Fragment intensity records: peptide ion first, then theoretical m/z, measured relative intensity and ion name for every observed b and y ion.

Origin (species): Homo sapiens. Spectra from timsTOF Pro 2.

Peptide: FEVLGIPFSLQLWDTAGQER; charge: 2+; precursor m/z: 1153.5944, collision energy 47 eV
376.187 | 100 "b3"
432.220 | 32 "y3"
489.242 | 46 "y4"
489.271 | 65 "b4"
546.292 | 68 "b5"
560.279 | 16 "y5"
659.376 | 84 "b6"
661.326 | 16 "y6"
776.353 | 81 "y7"
903.497 | 60 "b8"
962.433 | 18 "y8"
1075.517 | 97 "y9"
1103.614 | 34 "b10"
1203.575 | 18 "y10"
1231.672 | 19 "b11"
1316.659 | 34 "y11"
1530.836 | 19 "b13"
1647.812 | 40 "y14"

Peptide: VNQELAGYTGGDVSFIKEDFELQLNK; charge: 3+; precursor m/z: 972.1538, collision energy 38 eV
214.119 | 55 "b2"
342.177 | 26 "b3"
374.240 | 33 "y3"
471.220 | 62 "b4"
568.285 | 54 "y9(2+)"
584.304 | 100 "b5"
632.333 | 20 "y10(2+)"
655.341 | 61 "b6"
712.362 | 9 "b7"
805.925 | 36 "y13(2+)"
875.426 | 22 "b8"
912.973 | 25 "y15(2+)"
969.994 | 38 "y17(2+)"
976.473 | 58 "b9"
1020.518 | 71 "y18(2+)"
1102.050 | 57 "y19(2+)"
1130.560 | 100 "y20(2+)"
1166.079 | 83 "y21(2+)"
1222.621 | 54 "y22(2+)"
1287.142 | 22 "y23(2+)"
1351.171 | 10 "y24(2+)"
1610.842 | 10 "y13"

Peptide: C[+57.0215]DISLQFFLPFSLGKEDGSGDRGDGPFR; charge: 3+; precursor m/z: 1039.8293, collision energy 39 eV
389.149 | 33 "b3"
402.709 | 57 "y7(2+)"
476.181 | 82 "b4"
476.262 | 43 "y4"
560.760 | 39 "y11(2+)"
589.265 | 47 "b5"
717.324 | 76 "b6"
746.842 | 56 "y14(2+)"
864.392 | 34 "b7"
997.472 | 71 "y19(2+)"
999.487 | 32 "b17(2+)"
1011.460 | 30 "b8"
1054.014 | 15 "y20(2+)"
1124.544 | 100 "b9"
1127.548 | 89 "y21(2+)"
1201.082 | 25 "y22(2+)"
1235.589 | 66 "b22(2+)"
1264.100 | 58 "b23(2+)"
1265.111 | 59 "y23(2+)"
1321.654 | 14 "y24(2+)"
1365.170 | 72 "y25(2+)"

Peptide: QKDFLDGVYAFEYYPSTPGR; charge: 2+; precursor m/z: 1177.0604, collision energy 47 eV
329.193 | 90 "y3"
430.241 | 60 "y4"
614.326 | 100 "y6"
747.367 | 22 "b6"
777.389 | 70 "y7"
903.457 | 22 "b8"
940.452 | 20 "y8"
1137.557 | 80 "b10"
1450.664 | 82 "y12"
1576.732 | 20 "b13"

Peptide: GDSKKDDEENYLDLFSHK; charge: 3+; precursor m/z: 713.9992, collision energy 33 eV
284.172 | 26 "y2"
371.204 | 10 "y3"
430.237 | 34 "y7(2+)"
438.191 | 11 "b8(2+)"
502.712 | 36 "b9(2+)"
511.769 | 25 "y8(2+)"
518.272 | 64 "y4"
559.733 | 77 "b10(2+)"
568.790 | 56 "y9(2+)"
631.305 | 12 "b6"
631.356 | 82 "y5"
633.312 | 27 "y10(2+)"
641.265 | 25 "b11(2+)"
697.807 | 73 "b12(2+)"
697.833 | 13 "y11(2+)"
746.332 | 64 "b7"
746.383 | 73 "y6"
755.321 | 59 "b13(2+)"
755.346 | 25 "y12(2+)"
811.863 | 27 "b14(2+)"
812.860 | 100 "y13(2+)"
859.467 | 82 "y7"
875.374 | 53 "b8"
876.907 | 11 "y14(2+)"
940.955 | 47 "y15(2+)"
1004.417 | 48 "b9"
1022.531 | 11 "y8"
1118.460 | 22 "b10"
1136.573 | 45 "y9"
1281.523 | 35 "b11"

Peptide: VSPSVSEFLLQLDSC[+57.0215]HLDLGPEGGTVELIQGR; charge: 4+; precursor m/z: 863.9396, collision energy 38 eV
232.140 | 48 "y2"
360.199 | 36 "y3"
371.193 | 20 "b4"
470.261 | 46 "b5"
473.283 | 88 "y4"
557.293 | 42 "b6"
586.367 | 100 "y5"
628.336 | 28 "y12(2+)"
656.846 | 20 "y13(2+)"
686.336 | 10 "b7"
715.410 | 100 "y6"
814.478 | 29 "y7"
827.444 | 40 "y16(2+)"
833.404 | 39 "b8"
946.488 | 60 "b9"
972.547 | 14 "y9"
1014.491 | 22 "b18(2+)"
1019.505 | 40 "y19(2+)"
1029.569 | 10 "y10"
1059.572 | 21 "b10"
1077.018 | 10 "y20(2+)"
1099.544 | 22 "b20(2+)"
1133.560 | 21 "y21(2+)"
1148.070 | 45 "b21(2+)"
1197.590 | 10 "y22(2+)"
1241.102 | 10 "b23(2+)"
1254.132 | 62 "y23(2+)"
1255.664 | 11 "y12"
1310.674 | 19 "y24(2+)"
1415.742 | 10 "b13"
1434.192 | 10 "b27(2+)"
1448.729 | 10 "y26(2+)"
1541.779 | 13 "y28(2+)"

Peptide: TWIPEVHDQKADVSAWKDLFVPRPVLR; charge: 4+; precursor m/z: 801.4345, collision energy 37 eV
288.134 | 100 "b2"
401.218 | 42 "b3"
548.853 | 39 "y9(2+)"
606.367 | 79 "y10(2+)"
670.414 | 23 "y11(2+)"
710.846 | 11 "b12(2+)"
763.454 | 32 "y12(2+)"
798.972 | 11 "y13(2+)"
892.023 | 37 "y15(2+)"
949.536 | 42 "y16(2+)"
985.055 | 19 "y17(2+)"
1049.102 | 21 "y18(2+)"
1113.131 | 10 "y19(2+)"
1170.645 | 35 "y20(2+)"
1184.092 | 39 "b20(2+)"
1288.708 | 9 "y22(2+)"
1305.659 | 21 "b11"

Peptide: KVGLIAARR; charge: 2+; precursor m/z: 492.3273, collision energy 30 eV
285.192 | 27 "b3"
402.257 | 52 "y3"
473.294 | 28 "y4"
582.397 | 10 "b6"
586.378 | 38 "y5"
653.434 | 43 "b7"
699.462 | 20 "y6"
756.484 | 27 "y7"
809.536 | 23 "b8"
855.552 | 100 "y8"

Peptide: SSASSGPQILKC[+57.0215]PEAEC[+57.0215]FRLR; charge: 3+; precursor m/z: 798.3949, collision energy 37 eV
333.140 | 21 "b4"
376.205 | 11 "y5(2+)"
476.245 | 26 "y7(2+)"
477.194 | 29 "b6"
589.293 | 26 "y9(2+)"
591.373 | 20 "y4"
669.308 | 52 "y10(2+)"
702.305 | 45 "b8"
733.356 | 47 "y11(2+)"
751.403 | 32 "y5"
789.898 | 61 "y12(2+)"
815.389 | 37 "b9"
846.440 | 54 "y13(2+)"
910.469 | 37 "y14(2+)"
951.483 | 27 "y7"
958.995 | 35 "y15(2+)"
987.506 | 24 "y16(2+)"
1031.022 | 58 "y17(2+)"
1074.538 | 26 "y18(2+)"
1110.057 | 100 "y19(2+)"
1153.573 | 26 "y20(2+)"
1177.578 | 11 "y9"

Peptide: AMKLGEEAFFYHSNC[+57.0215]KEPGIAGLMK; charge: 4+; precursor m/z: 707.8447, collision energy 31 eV
278.153 | 63 "y2"
393.731 | 80 "y8(2+)"
444.264 | 100 "b4"
448.259 | 62 "y4"
501.285 | 32 "b5"
519.296 | 30 "y5"
602.315 | 13 "y11(2+)"
630.328 | 67 "b6"
632.380 | 96 "y6"
689.401 | 81 "y7"
702.852 | 73 "y13(2+)"
759.371 | 53 "b7"
771.382 | 100 "y14(2+)"
786.454 | 73 "y8"
813.375 | 28 "b14(2+)"
852.913 | 14 "y15(2+)"
893.390 | 29 "b15(2+)"
915.497 | 48 "y9"
926.448 | 80 "y16(2+)"
957.437 | 84 "b16(2+)"
977.476 | 56 "b9"
999.982 | 27 "y17(2+)"
1035.500 | 49 "y18(2+)"
1100.022 | 33 "y19(2+)"
1124.544 | 56 "b10"
1203.622 | 33 "y11"
1424.667 | 38 "b12"

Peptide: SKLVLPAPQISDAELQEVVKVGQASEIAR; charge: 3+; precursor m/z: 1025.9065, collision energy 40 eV
359.240 | 100 "y3"
428.287 | 63 "b4"
541.371 | 48 "b5"
709.461 | 22 "b7"
831.432 | 61 "y8"
930.500 | 46 "y9"
1268.174 | 89 "y24(2+)"
1324.716 | 93 "y25(2+)"